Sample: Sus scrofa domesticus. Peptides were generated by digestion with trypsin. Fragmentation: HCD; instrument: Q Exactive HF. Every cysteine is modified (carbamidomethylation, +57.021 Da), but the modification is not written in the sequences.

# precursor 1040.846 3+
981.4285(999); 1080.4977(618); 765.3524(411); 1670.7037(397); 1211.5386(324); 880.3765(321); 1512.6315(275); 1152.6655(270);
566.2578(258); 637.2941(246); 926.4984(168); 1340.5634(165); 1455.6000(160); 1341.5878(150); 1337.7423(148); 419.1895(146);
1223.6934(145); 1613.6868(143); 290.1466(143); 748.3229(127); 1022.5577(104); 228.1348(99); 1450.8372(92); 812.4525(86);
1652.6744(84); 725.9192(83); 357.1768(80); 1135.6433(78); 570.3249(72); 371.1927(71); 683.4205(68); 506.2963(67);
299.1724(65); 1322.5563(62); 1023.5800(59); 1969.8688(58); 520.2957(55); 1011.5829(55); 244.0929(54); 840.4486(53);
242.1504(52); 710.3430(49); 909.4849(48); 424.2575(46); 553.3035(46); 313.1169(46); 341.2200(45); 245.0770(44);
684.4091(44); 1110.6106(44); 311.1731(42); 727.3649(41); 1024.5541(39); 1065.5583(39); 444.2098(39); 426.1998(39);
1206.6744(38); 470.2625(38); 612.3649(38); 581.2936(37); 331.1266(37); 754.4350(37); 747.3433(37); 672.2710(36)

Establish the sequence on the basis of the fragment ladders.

For the precursor at m/z 1040.846 in charge state 3+, the neutral mass is 3119.516 Da.

y series, read from the C-terminus, beginning at water plus a proton (19.018):
y2 290.1466: +271.1288 = maybe D + R; order not shown
y3 419.1895: +129.0429 = E
y4 566.2578: +147.0683 = F
y5 637.2941: +71.0363 = A
y6 765.3524: +128.0583 = Q
y7 880.3765: +115.0241 = D
y8 981.4285: +101.0520 = T
y9 1080.4977: +99.0692 = V
y10 1211.5386: +131.0409 = M
y11 1340.5634: +129.0248 = E
y12 1455.6000: +115.0366 = D
y13 1512.6315: +57.0315 = G
y14 1613.6868: +101.0553 = T
y15 1670.7037: +57.0169 = G
From the last y ion to the intact peptide (MH+): 1449.82 = a gap of unknown composition

The b series is read from the N-terminus and starts from a proton (1.007):
b 570.3249: +569.3176 = a gap of unknown composition
b 683.4205: +113.0956 = L/I
b 812.4525: +129.0320 = E
b 926.4984: +114.0459 = N
b 1152.6655: +226.1671 = tentatively L/I + L/I
b 1223.6934: +71.0279 = A
b 1337.7423: +114.0489 = N
b 1450.8372: +113.0949 = L/I

That gives {569.3176}LEN{226.1671}ANLGTGDEMVTDQAFE{271.1288}; these steps do not settle the rest. I and L are not distinguished.

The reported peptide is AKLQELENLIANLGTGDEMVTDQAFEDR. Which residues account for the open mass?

Gap 569.3176 -> AKLQE (569.317)
Gap 226.1671 -> LI (226.168)
Gap 271.1288 -> DR (271.128)
The whole peptide comes to 3119.508 Da, against 3119.516 measured.

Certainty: confident
Ions assigned: y8+ = 981.4285 | y9+ = 1080.4977 | y6+ = 765.3524 | y15+ = 1670.7037 | y10+ = 1211.5386 | y7+ = 880.3765 | y13+ = 1512.6315 | b10+ = 1152.6655 | y4+ = 566.2578 | y5+ = 637.2941 | b8+ = 926.4984 | y11+ = 1340.5634 | y12+ = 1455.6000 | b12+ = 1337.7423 | y3+ = 419.1895 | b11+ = 1223.6934 | y14+ = 1613.6868 | y2+ = 290.1466 | y6-NH3+ = 748.3229 | b9-NH3+ = 1022.5577 | int(NL) = 228.1348 | b13+ = 1450.8372 | b7+ = 812.4525 | y15-H2O+ = 1652.6744 | b13++ = 725.9192 | int(LEN) = 357.1768 | b10-NH3+ = 1135.6433 | b5+ = 570.3249 | int(LQE) = 371.1927 | b6+ = 683.4205 | int(IAN) = 299.1724 | y11-H2O+ = 1322.5563 | b9++ = 520.2957 | int(EN) = 244.0929 | int(LQ) = 242.1504 | b4-NH3+ = 424.2575 | b5-NH3+ = 553.3035 | int(NLI) = 341.2200 | int(DE) = 245.0770 | int(VTDQ) = 444.2098 | b11-NH3+ = 1206.6744 | int(LENL) = 470.2625 | int(GTGD) = 331.1266 | b14++ = 754.4350 | y6-H2O+ = 747.3433